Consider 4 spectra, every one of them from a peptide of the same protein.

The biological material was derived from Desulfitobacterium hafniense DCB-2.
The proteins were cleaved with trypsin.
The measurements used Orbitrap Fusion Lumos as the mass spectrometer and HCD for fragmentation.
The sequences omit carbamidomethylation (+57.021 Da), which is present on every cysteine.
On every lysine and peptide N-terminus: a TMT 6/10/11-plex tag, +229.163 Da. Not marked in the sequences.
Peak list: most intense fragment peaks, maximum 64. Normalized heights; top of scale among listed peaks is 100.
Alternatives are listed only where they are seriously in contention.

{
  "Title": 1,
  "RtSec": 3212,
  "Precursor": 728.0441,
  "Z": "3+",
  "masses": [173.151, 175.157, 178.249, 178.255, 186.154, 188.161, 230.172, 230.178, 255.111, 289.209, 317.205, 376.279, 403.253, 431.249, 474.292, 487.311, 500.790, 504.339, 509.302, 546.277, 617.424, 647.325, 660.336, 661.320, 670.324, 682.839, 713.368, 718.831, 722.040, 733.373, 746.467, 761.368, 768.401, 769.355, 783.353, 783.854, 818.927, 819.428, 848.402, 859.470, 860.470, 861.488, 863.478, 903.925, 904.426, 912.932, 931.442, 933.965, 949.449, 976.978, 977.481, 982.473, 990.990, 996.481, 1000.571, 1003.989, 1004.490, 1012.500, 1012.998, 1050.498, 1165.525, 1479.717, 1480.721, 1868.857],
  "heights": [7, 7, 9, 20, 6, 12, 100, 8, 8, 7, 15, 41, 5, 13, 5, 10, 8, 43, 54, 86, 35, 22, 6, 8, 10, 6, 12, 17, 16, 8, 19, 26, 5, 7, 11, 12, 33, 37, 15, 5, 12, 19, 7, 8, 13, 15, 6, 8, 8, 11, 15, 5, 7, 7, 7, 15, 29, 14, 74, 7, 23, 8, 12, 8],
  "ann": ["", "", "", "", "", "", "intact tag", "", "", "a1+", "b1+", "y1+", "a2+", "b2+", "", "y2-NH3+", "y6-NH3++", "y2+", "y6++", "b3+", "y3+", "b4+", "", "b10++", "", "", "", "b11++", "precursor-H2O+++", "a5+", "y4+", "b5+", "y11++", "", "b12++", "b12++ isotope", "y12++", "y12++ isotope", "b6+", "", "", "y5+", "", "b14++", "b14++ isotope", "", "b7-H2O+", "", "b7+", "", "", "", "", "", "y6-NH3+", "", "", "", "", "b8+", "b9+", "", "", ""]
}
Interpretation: SNDTNSTTDRDEIQK [99%]

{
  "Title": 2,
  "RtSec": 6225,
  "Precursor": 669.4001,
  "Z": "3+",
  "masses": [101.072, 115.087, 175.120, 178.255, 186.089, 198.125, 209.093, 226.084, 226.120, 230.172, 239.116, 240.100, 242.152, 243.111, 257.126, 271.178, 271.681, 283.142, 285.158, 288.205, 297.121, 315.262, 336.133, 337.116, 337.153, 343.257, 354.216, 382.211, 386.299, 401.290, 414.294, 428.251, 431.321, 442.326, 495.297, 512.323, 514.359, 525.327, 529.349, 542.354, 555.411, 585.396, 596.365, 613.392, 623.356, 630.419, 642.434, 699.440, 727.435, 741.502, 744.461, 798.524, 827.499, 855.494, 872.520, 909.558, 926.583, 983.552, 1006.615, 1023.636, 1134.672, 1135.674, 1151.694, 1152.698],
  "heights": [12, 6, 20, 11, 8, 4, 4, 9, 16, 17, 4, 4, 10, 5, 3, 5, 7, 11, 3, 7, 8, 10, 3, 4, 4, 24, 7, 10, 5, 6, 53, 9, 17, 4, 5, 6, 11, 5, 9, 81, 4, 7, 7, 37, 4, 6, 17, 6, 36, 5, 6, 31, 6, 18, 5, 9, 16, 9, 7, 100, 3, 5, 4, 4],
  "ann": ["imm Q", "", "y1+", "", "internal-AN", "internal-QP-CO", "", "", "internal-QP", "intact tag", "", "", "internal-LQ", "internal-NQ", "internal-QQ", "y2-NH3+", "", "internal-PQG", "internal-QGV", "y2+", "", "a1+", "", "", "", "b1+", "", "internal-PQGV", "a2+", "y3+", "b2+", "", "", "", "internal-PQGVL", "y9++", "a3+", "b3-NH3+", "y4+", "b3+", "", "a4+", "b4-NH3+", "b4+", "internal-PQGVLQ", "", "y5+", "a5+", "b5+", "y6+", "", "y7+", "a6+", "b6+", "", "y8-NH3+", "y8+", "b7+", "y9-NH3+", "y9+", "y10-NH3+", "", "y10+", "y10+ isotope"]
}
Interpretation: LAQANQQPQGVLQLLR [99%]

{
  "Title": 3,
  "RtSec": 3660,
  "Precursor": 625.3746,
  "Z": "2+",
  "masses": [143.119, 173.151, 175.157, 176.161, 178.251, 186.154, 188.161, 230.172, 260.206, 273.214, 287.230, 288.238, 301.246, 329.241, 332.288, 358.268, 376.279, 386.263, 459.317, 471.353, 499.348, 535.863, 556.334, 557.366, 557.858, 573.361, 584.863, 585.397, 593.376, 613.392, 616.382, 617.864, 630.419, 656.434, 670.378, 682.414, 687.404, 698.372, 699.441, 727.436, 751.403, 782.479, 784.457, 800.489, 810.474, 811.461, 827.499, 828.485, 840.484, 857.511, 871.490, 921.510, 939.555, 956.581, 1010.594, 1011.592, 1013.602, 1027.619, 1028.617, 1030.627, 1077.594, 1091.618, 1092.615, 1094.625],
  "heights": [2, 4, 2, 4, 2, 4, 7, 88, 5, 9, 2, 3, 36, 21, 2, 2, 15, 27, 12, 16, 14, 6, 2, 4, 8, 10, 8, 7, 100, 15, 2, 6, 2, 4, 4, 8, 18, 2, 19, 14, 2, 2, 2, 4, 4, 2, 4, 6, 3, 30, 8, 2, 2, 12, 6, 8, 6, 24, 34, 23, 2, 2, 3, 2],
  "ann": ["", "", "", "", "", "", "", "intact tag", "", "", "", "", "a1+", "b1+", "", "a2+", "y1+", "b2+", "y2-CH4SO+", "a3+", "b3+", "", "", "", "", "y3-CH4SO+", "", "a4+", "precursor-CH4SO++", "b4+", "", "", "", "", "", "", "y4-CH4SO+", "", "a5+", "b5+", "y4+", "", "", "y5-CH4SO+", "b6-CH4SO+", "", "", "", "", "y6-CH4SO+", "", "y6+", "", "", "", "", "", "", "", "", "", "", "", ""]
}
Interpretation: VGINNM(ox)K [99%]

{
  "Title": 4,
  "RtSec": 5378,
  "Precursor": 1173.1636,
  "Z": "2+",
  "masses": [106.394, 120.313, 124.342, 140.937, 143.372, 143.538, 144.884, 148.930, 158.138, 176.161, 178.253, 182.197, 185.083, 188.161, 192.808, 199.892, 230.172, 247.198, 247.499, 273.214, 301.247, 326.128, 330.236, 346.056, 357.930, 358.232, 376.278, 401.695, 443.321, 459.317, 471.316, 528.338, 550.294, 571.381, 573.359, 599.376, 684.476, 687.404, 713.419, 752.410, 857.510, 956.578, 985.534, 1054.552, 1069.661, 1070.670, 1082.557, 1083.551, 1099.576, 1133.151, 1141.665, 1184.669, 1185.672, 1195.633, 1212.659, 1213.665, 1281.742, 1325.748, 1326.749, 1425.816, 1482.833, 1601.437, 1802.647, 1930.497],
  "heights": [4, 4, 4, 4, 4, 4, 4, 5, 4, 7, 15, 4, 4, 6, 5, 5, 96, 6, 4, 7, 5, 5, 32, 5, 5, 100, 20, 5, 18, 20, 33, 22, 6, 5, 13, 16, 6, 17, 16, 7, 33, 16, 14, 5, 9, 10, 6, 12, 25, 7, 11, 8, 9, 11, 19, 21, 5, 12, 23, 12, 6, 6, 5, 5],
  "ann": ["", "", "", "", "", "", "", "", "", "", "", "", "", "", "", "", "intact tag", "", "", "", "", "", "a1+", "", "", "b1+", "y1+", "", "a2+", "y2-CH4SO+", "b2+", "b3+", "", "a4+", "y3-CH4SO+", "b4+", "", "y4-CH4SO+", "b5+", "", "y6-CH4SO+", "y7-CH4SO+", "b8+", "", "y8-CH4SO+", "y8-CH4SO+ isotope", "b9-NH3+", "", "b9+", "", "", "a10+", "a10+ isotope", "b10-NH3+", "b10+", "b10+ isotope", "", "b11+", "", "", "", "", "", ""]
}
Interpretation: QIGANSGQNILVGINNM(ox)K [99%]

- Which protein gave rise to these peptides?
  Flagellin (Dhaf_4189, B8FTV4).

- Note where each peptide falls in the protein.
  SNDTNSTTDRDEIQK (98-112), QIGANSGQNILVGINNMK (256-273), VGINNMK (267-273), LAQANQQPQGVLQLLR (370-385).

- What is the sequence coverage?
  13% (49 of 385 residues).